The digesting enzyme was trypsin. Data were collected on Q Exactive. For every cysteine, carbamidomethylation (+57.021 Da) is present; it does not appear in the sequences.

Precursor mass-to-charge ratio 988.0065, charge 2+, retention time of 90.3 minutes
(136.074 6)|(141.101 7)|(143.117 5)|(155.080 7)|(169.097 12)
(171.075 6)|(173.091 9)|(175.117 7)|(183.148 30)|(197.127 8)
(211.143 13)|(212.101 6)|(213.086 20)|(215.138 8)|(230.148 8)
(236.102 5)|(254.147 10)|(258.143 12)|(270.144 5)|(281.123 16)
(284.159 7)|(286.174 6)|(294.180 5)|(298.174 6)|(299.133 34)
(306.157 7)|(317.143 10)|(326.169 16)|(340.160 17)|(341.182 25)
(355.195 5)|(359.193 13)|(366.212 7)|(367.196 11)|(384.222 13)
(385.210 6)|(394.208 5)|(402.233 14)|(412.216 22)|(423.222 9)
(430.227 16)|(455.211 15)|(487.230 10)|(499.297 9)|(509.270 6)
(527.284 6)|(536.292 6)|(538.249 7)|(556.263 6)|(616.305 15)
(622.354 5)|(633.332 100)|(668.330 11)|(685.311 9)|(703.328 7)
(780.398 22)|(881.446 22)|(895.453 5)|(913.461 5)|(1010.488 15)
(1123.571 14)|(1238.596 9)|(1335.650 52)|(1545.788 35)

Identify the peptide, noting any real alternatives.
SGITAPLPDIETFPNQFK
Certainty: 99%
Not ruled out: none

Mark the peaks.
internal-AP-CO 141.101 | internal-TA-H2O 155.080 | internal-AP 169.097 | internal-TA 173.091 | internal-PL-CO 183.148 | internal-IT-H2O 197.127 | internal-PL 211.143 | internal-PN 212.101 | internal-PD 213.086 | internal-IT 215.138 | a(3) 230.148 | b(3) 258.143 | internal-TAP 270.144 | internal-ITA 286.174 | y(2) 294.180 | internal-LPD 326.169 | internal-PNQ 340.160 | b(4)-H2O 341.182 | b(4) 359.193 | a(5) 402.233 | b(5)-H2O 412.216 | internal-PLPD 423.222 | b(5) 430.227 | internal-PDIE 455.211 | internal-FPNQ 487.230 | b(6)-H2O 509.270 | b(6) 527.284 | y(5)-NH3 616.305 | b(7)-H2O 622.354 | y(5) 633.332 | y(11)²⁺ 668.330 | internal-PDIETF 703.328 | y(6) 780.398 | y(7) 881.446 | y(8) 1010.488 | y(9) 1123.571 | y(10) 1238.596 | y(11) 1335.650 | y(13) 1545.788

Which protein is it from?
NADPH-dependent 7-cyano-7-deazaguanine reductase (queF, A0A0K2G922), residues 24 to 41.

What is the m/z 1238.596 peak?
Assignment for m/z 1238.596: y(10), i.e. the last 10 residues (DIETFPNQFK), charge 1+.

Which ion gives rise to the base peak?
The identity of the m/z 633.332 peak is y(5): the last 5 residues (PNQFK), charge 1+.

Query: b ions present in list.
b3, b4, b5 and b6.